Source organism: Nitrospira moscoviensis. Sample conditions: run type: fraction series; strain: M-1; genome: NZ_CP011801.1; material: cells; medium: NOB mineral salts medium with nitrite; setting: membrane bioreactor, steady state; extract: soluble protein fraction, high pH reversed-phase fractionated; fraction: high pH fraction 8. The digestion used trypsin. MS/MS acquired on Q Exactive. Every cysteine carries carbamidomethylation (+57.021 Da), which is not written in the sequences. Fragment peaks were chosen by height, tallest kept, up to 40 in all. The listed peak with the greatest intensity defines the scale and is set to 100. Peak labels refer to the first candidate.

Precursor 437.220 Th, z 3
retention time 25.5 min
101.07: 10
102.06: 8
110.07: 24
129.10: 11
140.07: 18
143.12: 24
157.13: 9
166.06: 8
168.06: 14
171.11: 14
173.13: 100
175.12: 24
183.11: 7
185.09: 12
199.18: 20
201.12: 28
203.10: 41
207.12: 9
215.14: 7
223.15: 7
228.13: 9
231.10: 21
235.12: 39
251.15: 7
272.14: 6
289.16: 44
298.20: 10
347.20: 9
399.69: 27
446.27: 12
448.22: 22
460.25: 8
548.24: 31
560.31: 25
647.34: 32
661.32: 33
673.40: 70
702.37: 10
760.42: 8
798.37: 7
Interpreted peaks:
  102.06 immonium E
  110.07 immonium H
  175.12 y1
  203.10 a2
  231.10 b2
  272.14 y2-NH3
  289.16 y2
  399.69 y7(2+)
  448.22 y8(2+)
  548.24 y5
  661.32 y6
  798.37 y7
Proposed sequence: TELAPHLGSDNR
Reliability: 0.99
PTMs: none; Elemental formula: C54H88N18O20; Explained intensity: 35%; Cleavages seen: 7 of 11; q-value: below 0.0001; Organism: Nitrospira moscoviensis; Order taken from the database: T1-E2, L3-A4, G8-D10
Another precursor seems to contribute: TVLNVTAR/2 at m/z 437.26, with b2 201.12, y3 347.20, y4 446.27, y5 560.31, y6 673.40